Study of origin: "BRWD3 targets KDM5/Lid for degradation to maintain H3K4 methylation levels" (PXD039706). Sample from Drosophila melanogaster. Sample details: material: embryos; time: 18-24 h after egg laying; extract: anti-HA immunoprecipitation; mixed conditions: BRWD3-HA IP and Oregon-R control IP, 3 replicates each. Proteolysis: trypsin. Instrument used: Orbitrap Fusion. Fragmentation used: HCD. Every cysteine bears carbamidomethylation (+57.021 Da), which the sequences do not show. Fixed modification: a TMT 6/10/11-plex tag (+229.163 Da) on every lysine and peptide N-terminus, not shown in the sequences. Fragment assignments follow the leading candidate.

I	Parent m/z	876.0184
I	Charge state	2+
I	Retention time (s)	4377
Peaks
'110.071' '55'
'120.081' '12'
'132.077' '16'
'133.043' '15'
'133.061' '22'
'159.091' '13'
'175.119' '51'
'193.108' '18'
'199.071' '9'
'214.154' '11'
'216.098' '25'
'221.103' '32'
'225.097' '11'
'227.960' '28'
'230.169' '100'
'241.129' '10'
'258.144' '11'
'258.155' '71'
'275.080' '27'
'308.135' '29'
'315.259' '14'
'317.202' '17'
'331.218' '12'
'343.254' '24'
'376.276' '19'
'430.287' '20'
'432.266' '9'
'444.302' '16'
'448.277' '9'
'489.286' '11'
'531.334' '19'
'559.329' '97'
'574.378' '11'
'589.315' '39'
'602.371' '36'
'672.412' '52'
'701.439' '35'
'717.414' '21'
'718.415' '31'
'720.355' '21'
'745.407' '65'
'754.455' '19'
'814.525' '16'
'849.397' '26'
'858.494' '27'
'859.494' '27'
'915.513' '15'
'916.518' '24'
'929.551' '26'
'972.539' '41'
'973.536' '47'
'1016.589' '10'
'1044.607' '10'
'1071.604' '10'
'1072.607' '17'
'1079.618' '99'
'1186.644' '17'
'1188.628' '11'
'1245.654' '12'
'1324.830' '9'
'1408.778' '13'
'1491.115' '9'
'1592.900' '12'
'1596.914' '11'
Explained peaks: y1 175.119; intact tag 230.169; a1 315.259; b1 343.254; b2 444.302; y11-NH3^2+ 589.315; b4 672.412; y7 754.455; y10 1079.618; y13 1408.778
First choice: ITLDPVENGPVVLR
Confidence in the match: probable, 90%
PTMs: only the fixed ones
Formula: C76[13C]4H136N19[15N]O23
Mass error: +1.8 ppm
Explained intensity: 26%
Species: Drosophila melanogaster
Observed mass: 1750.022 Da